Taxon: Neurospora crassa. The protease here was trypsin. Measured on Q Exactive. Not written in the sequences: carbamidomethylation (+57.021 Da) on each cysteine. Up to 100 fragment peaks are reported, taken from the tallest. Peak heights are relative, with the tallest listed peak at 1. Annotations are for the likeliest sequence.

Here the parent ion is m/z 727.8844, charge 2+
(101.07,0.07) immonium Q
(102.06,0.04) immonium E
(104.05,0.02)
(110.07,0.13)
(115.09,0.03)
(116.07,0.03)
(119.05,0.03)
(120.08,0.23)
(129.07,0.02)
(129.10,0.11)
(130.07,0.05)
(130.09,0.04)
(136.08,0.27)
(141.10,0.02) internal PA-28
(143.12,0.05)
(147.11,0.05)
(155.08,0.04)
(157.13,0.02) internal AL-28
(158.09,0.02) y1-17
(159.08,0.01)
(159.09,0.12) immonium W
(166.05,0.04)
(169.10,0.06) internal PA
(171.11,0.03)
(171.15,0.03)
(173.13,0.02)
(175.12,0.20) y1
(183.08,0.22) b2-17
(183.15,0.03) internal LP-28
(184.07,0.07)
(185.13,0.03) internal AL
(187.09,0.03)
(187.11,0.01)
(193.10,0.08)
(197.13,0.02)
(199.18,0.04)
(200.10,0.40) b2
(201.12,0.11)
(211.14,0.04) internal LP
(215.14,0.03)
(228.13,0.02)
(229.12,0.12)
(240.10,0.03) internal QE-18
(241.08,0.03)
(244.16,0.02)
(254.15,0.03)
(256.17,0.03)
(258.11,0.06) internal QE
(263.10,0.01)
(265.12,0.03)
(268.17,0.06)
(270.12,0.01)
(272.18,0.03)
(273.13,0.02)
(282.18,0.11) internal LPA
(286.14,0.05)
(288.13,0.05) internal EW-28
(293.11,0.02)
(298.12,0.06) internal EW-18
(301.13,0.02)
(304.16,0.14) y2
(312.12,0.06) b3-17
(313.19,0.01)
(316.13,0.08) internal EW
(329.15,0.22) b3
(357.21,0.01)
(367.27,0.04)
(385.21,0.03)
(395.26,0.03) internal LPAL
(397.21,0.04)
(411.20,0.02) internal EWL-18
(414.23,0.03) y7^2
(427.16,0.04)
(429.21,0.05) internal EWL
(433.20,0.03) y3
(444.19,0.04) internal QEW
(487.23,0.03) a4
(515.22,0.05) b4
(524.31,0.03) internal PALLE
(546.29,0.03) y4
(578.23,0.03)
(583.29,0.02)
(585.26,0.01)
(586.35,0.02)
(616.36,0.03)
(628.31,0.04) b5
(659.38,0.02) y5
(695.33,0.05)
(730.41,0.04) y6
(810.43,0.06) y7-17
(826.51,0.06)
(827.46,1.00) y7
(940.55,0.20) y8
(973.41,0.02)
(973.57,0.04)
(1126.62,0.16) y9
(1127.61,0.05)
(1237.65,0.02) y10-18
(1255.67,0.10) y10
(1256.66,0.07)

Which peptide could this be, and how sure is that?
1) AQEWLPALLEER (secure, 99%)